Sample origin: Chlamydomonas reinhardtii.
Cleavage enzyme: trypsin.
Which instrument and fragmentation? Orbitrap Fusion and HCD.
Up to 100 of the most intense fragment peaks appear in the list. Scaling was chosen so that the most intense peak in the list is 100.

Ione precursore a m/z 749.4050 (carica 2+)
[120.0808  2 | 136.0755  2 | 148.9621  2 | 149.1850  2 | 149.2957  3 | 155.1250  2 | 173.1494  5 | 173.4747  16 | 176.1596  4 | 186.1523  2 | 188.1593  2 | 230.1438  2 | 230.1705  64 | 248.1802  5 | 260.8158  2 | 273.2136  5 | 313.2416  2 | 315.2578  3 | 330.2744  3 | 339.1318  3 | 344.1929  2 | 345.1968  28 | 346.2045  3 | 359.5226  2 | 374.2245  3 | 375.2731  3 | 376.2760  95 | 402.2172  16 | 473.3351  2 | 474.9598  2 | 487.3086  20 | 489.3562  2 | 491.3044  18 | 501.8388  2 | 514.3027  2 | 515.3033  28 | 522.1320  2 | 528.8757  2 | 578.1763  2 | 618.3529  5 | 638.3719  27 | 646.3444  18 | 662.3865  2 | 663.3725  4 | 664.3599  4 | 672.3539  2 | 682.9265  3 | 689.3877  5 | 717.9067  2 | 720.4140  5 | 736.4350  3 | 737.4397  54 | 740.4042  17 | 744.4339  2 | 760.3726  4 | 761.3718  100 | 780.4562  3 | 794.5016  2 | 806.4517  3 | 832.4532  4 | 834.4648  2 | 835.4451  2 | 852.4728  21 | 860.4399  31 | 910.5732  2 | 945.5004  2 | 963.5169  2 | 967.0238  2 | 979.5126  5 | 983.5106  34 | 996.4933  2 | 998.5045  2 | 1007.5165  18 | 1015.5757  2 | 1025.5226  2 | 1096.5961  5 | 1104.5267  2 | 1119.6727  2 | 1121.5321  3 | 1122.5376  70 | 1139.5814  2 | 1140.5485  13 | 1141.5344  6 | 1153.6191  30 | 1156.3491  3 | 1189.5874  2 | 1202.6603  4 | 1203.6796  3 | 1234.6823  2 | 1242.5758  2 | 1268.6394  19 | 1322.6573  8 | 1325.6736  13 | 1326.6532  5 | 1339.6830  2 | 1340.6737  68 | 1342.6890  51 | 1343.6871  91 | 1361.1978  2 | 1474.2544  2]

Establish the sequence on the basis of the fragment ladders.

Neutral mass 1496.795 Da (precursor m/z 749.4050, 2+).

The y series goes from the C-terminus, and its starting value is water plus a proton (19.018):
y1 376.2760: +357.2582 = K(+229.16)
y2 491.3044: +115.0284 = D
y3 638.3719: +147.0675 = F
y4 737.4397: +99.0678 = V
y5 852.4728: +115.0331 = D
y6 983.5106: +131.0378 = M
y7 1096.5961: +113.0855 = L/I
y8 1153.6191: +57.0230 = G
The whole peptide (MH+) lies 344.18 above the last y ion, matching D with the terminal +229.16

b series, read from the N-terminus, starting from a proton (1.007):
b1 345.1968: +344.1895 = D with the terminal +229.16
b2 402.2172: +57.0204 = G
b3 515.3033: +113.0861 = L/I
b4 646.3444: +131.0411 = M
b5 761.3718: +115.0274 = D
b6 860.4399: +99.0681 = V
b7 1007.5165: +147.0766 = F
b8 1122.5376: +115.0211 = D
Whole peptide (MH+, less water) minus the last b ion: 357.25 = K(+229.16)

[+229.1629]-DGIMDVFDK[+229.1629] is the matched peptide, and its calculated mass is 1496.795 Da. The ladders do not distinguish L from I.

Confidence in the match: 0.99
Fragment ions: 376.28 -> y1 | 491.30 -> y2 | 638.37 -> y3 | 737.44 -> y4 | 852.47 -> y5 | 983.51 -> y6 | 1096.60 -> y7 | 1153.62 -> y8 | 345.20 -> b1 | 402.22 -> b2 | 515.30 -> b3 | 646.34 -> b4 | 761.37 -> b5 | 860.44 -> b6 | 1007.52 -> b7 | 1122.54 -> b8 | 720.41 -> y4-NH3 | 834.46 -> y5-H2O | 835.45 -> y5-NH3 | 1104.53 -> b8-H2O | 374.22 -> a2 | 487.31 -> a3 | 618.35 -> a4 | 979.51 -> a7 | 740.40 -> precursor-H2O(2+) | 120.08 -> immonium F | 230.17 -> tag ion